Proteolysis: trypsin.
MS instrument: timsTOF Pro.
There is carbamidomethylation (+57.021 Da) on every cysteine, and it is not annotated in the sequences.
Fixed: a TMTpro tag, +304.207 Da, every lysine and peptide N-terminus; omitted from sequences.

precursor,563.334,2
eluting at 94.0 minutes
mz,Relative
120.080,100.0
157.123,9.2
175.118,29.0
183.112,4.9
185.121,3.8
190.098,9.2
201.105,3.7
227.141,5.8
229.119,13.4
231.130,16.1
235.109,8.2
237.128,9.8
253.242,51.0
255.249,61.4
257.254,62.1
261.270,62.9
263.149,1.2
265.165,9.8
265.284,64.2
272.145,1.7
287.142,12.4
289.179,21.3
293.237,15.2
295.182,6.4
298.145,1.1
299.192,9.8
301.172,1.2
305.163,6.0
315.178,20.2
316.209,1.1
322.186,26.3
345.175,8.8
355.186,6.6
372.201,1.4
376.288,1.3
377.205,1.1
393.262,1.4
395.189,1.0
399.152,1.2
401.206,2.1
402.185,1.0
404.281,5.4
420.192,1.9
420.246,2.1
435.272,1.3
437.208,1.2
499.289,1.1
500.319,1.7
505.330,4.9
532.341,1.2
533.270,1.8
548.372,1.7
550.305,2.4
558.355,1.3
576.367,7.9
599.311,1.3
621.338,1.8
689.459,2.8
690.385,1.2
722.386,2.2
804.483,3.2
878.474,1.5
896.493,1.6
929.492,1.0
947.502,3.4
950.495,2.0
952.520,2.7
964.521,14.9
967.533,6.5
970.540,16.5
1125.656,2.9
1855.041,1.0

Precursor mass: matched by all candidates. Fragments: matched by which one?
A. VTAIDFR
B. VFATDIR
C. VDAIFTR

A fits best. How many b and y ions does each candidate match? 11 for A, 3 for B and 3 for C.

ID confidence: secure, 99%
Peak assignments:
  175.118 y(1)
  322.186 y(2)
  437.208 y(3)
  550.305 y(4)
  621.338 y(5)
  722.386 y(6)
  404.281 b(1)
  505.330 b(2)
  576.367 b(3)
  689.459 b(4)
  804.483 b(5)
  305.163 y(2)-17
  420.192 y(3)-17
  533.270 y(4)-17
  558.355 b(3)-18
  376.288 a(1)
  548.372 a(3)
  1125.656 prec
  401.206 internal TAID
  120.080 immonium F